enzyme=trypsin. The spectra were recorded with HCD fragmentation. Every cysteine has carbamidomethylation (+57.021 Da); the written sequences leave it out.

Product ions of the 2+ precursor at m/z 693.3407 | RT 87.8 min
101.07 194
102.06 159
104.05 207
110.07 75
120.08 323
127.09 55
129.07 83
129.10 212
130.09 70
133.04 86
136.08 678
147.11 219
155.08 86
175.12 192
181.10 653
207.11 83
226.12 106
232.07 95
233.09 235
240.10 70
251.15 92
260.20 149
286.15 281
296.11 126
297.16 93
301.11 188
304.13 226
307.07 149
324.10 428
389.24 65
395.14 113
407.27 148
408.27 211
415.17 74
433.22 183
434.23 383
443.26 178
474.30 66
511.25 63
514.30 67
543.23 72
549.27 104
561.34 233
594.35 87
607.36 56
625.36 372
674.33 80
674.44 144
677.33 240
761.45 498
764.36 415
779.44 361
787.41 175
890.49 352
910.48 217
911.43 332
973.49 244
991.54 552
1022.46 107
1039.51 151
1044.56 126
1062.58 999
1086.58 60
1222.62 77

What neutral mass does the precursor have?
1384.667 Da, i.e. (m/z − 1.00728) × 2.

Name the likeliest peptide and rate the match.
1. YCATESLSSLVR (secure, 99%)

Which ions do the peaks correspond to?
imm. E 102.06
imm. C(cam) 133.04
imm. Y 136.08
y1 175.12
a2 296.11
b2 324.10
b3 395.14
y4 474.30
y5 561.34
y7 761.45
y8 890.49
y9 991.54
y10-H2O 1044.56
y10 1062.58
y11 1222.62
Further peaks fit a co-eluting peptide: KPQASLPGMEQFSGACLEK (3+), giving y1 147.11, y3 389.24, y4 549.27, b6 625.36, y6 677.33, y7 764.36, b8 779.44, b9 910.48, y8 911.43